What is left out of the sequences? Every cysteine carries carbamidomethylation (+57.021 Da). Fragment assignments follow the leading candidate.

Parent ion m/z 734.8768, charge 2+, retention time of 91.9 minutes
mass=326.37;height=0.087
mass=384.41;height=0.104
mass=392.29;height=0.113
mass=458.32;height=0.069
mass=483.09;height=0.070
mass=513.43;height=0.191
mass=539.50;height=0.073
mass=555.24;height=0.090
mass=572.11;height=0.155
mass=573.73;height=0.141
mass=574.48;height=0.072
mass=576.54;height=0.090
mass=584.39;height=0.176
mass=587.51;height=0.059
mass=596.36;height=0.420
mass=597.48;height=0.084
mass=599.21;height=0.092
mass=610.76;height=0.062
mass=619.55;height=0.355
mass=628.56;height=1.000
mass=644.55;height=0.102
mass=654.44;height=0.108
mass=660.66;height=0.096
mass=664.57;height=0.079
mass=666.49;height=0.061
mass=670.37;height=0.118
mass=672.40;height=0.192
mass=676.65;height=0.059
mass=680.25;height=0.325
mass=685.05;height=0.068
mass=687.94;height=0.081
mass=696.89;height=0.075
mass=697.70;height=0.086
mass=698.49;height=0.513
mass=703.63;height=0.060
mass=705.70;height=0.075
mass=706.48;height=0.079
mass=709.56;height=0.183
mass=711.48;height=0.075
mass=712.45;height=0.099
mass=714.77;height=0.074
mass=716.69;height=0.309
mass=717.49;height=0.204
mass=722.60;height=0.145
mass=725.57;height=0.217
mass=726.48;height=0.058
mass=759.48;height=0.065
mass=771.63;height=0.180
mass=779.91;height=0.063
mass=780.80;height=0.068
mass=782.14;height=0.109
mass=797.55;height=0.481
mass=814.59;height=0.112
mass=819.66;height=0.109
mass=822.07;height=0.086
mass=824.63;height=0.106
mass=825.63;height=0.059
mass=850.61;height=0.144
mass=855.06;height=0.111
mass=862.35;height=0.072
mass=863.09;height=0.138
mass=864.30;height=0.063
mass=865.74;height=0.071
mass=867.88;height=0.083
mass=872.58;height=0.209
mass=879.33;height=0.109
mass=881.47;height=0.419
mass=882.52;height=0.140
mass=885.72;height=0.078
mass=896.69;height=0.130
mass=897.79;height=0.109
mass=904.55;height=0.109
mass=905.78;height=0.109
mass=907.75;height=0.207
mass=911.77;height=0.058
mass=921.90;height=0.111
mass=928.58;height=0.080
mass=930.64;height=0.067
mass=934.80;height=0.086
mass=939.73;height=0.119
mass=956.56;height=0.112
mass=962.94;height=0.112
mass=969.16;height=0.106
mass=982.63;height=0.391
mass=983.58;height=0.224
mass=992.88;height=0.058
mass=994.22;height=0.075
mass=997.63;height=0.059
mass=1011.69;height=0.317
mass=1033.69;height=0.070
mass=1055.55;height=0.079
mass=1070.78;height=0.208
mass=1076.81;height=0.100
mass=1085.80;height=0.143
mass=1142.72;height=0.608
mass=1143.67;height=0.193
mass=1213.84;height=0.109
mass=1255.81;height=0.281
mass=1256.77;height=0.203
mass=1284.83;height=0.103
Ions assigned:
384.41: y3 +QAR[Label:13C(6)15N(4)]
513.43: y4 +E
584.39: y5 +A
698.49: y6 +N
797.55: y7 +V
896.69: y8 +V
1011.69: y9 +D
1142.72: y10 +M
572.11: y10(2+)
1255.81: y11 +I
628.56: y11(2+)
706.48: y13(2+) +GV
458.32: b5
672.40: b7 +DV
771.63: b8 +V
885.72: b9 +N
956.56: b10 +A
1085.80: b11 +E
1213.84: b12 +Q
1284.83: b13 +A
654.44: b7-H2O
1143.67: y10 isotope
1256.77: y11 isotope
Peptide candidates:
- GGVIMDVVNAEQAR[Label:13C(6)15N(4)], 99%
Precursor mass error: +0.8 ppm | Matched intensity: 37% | Backbone bonds with an ion: 12 of 13 | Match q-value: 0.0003 | Species: Staphylococcus aureus | Observed mass: 1467.739 Da | Order not shown by the fragments: G2-V3

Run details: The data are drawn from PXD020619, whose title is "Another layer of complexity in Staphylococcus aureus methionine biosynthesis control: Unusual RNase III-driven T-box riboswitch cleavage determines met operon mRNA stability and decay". The sample was prepared from Staphylococcus aureus subsp. aureus str. Newman. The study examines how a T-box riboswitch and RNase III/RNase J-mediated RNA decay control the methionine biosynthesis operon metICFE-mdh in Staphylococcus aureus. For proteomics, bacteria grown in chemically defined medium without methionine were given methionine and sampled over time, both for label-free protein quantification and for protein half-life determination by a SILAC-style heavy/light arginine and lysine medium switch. Proteolytic enzyme: trypsin. Fragmentation was carried out by CID. Fragment m/z values are accurate only to about 0.5.